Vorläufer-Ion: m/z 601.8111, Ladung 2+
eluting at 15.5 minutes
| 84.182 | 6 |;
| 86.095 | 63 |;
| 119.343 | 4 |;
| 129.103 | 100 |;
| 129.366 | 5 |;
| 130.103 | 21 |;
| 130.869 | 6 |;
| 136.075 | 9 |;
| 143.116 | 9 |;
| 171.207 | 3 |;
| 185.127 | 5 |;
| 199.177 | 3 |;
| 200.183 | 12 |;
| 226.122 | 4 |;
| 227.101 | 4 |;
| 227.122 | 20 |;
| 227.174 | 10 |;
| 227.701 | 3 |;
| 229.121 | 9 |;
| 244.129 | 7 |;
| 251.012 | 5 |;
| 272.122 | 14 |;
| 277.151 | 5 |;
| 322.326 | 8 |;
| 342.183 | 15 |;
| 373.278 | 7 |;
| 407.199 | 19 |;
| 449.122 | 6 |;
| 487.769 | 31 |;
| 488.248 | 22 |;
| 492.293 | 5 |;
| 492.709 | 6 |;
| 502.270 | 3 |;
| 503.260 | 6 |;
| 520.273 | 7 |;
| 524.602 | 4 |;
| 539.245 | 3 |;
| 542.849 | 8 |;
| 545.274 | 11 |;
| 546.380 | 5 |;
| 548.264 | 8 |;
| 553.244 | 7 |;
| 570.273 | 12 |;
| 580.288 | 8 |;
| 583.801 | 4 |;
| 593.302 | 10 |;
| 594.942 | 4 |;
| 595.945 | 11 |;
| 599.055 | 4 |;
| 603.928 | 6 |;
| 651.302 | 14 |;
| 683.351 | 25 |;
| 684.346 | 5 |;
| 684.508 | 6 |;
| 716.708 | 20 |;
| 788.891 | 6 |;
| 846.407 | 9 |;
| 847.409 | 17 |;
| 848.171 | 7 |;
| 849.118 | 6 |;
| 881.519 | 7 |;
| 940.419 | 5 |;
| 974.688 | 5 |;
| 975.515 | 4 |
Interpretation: IDKYLYTMR
Probability: 99%
Could also be: n/a
Modified residues: none
Source protein: hexokinase (HK1, A0A5F5PLX4)
Protein positions: 43-51
Protein's organism: Equus caballus
Measured neutral mass: 1201.608 Da
Labelled peaks: L/I immonium (86.095) | Y immonium (136.075) | b2 (229.121) | y5++ (342.183) | y3 (407.199) | y7++ (487.769) | b4-H2O (502.270) | b4-NH3 (503.260) | b4 (520.273) | y8++ (545.274) | y4-NH3 (553.244) | y4 (570.273) | prec-NH3++ (593.302) | y5 (683.351) | y6 (846.407)

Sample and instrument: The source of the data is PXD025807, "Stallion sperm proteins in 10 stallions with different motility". The sample is from Equus caballus. The sample: material: spermatozoa; method: reversed-phase UHPLC, positive ESI, Q-TOF, auto MS/MS, label-free. Proteins were proteolysed with trypsin. Fragmentation was done with CID.